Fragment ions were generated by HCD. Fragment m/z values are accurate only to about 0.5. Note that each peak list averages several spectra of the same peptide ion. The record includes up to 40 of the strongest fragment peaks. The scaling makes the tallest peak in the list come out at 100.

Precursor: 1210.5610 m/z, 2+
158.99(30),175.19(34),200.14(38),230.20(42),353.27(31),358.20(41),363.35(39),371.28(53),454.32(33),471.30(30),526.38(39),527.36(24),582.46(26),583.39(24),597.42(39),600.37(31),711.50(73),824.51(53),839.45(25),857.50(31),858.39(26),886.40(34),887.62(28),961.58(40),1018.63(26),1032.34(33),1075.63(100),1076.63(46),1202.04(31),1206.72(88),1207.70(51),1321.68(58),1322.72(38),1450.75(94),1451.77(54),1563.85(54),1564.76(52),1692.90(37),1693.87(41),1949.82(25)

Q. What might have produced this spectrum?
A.
1) SAAQLEQEIEDMGGHLNAYTSR 99%

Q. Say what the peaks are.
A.
ion	m/z
b2+	158.99
y1+	175.19
b3+	230.20
b4+	358.20
y3+	363.35
b5-NH3+	454.32
b5+	471.30
y4+	526.38
b6-H2O+	582.46
y5+	597.42
b6+	600.37
y6+	711.50
y7+	824.51
b8-H2O+	839.45
b8+	857.50
y8+	961.58
y9+	1018.63
y18++	1032.34
y10+	1075.63
y10+ M+1	1076.63
precursor-H2O++	1202.04
y11+	1206.72
y11+ M+1	1207.70
y12+	1321.68
y12+ M+1	1322.72
y13+	1450.75
y13+ M+1	1451.77
y14+	1563.85
y14+ M+1	1564.76
y15+	1692.90
y15+ M+1	1693.87
y17+	1949.82

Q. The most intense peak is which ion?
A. The peak at m/z 1075.63 belongs to y10+, i.e. the last 10 residues (GGHLNAYTSR), charge 1+.

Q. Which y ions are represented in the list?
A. y1, y3, y4, y5, y6, y7, y8, y9, y10, y11, y12, y13, y14, y15, y17 and y18.

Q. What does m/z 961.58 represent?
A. The m/z 961.58 peak is y8+, meaning the last 8 residues (HLNAYTSR), charge 1+.